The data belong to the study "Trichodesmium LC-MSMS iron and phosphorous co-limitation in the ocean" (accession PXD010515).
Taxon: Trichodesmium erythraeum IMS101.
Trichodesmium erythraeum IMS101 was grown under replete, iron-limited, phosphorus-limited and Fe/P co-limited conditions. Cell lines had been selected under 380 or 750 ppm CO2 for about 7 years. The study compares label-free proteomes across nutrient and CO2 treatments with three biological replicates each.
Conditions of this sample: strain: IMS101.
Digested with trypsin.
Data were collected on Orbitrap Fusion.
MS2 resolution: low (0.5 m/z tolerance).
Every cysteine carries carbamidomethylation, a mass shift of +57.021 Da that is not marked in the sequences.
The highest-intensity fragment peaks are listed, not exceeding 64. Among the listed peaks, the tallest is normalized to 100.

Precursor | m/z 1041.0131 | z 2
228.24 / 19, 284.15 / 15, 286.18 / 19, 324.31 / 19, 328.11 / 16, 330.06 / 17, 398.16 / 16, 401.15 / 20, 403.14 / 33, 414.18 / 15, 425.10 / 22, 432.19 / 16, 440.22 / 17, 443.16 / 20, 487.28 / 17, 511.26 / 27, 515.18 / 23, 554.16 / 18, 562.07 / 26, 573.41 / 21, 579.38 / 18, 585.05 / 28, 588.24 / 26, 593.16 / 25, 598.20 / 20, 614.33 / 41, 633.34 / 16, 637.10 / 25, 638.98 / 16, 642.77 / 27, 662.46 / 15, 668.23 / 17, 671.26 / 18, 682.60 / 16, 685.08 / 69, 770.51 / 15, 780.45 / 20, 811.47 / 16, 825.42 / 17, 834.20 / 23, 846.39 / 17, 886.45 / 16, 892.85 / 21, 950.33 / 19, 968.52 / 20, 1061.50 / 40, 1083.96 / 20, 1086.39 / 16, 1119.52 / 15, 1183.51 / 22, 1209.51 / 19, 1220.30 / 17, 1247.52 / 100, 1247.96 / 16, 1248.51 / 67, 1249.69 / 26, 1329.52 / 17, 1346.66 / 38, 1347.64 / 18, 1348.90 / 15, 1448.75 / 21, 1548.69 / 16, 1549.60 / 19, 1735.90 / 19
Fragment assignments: 403.14 (y3), 1061.50 (y9), 1247.52 (y10), 1346.66 (y11), 1548.69 (y13), 834.20 (b8), 330.06 (b4-NH3), 515.18 (b5-H2O), 1347.64 (y11 isotope), 1549.60 (y13 isotope)
Proposed peptides:
* STGTWTTVWTDLLTDLDR - 60%